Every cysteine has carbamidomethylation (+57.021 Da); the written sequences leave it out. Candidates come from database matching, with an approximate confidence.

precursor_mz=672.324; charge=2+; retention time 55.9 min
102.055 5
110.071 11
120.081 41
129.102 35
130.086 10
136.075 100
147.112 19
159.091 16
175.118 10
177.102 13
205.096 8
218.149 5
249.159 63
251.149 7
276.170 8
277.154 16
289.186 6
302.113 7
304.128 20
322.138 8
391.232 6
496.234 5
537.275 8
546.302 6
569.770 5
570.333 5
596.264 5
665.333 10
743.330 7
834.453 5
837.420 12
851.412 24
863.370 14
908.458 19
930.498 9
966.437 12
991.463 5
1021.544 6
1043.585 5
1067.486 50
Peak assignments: 120.081: Imm-F, 136.075: Imm-Y, 159.091: Imm-W, 175.118: y1, 249.159: a2, 277.154: b2, 302.113: internal DW, 537.275: y4, 665.333: y5, 851.412: y6, 966.437: y7, 1067.486: y8
Ranking:
* YITDWQNTFR, 99%
Chemical formula: C62H86N16O18
Monoisotopic mass: 1342.6306 Da
Share of listed intensity explained: 57%
Bond coverage: 6 of 9
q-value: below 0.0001

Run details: The sample was sourced from Actinia fragacea. Sample conditions: material: nematocysts; extract: SDT buffer protein extract, trypsin digest. Digestion of the proteins employed trypsin. Recorded on Q Exactive HF.